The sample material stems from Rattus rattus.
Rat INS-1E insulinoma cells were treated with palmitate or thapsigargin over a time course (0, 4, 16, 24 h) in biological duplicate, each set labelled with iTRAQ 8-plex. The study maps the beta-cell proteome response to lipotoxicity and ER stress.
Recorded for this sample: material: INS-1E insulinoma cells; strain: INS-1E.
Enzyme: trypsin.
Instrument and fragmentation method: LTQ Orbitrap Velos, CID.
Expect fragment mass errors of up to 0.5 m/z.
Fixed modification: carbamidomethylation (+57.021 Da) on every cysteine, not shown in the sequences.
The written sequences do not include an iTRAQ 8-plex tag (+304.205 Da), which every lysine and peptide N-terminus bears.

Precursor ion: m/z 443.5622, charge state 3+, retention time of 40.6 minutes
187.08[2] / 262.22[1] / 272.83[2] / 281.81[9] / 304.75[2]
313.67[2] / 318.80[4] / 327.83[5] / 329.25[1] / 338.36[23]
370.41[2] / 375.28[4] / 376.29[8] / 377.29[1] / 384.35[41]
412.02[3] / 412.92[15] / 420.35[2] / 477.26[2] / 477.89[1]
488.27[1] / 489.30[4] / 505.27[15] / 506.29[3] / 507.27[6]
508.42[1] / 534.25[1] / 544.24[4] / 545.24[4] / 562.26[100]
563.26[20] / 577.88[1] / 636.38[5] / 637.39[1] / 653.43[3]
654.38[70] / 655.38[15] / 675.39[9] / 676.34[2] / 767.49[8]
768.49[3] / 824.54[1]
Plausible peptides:
1. DSFIGENSR [0.99]
Modified residues: only the fixed ones
Monoisotopic mass: 1327.6675 Da
Matched intensity: 91%
Bonds covered: 5 of 8
Observed mass: 1327.665 Da
Stretches of unproven order: D1-S2, N7-R9
Annotation:
281.81,y5(2+)
338.36,y6(2+)
375.28,b4-H2O(2+)
376.29,y3
377.29,y3 13C
384.35,b4(2+)
412.02,y7(2+)
412.92,b5(2+)
477.26,b6(2+)
489.30,b2-H2O
505.27,y4
506.29,y4 13C
507.27,b2
508.42,b2 13C
544.24,y5-H2O
562.26,y5
563.26,y5 13C
636.38,b3-H2O
637.39,b3-H2O 13C
654.38,b3
655.38,b3 13C
675.39,y6
676.34,y6 13C
767.49,b4
768.49,b4 13C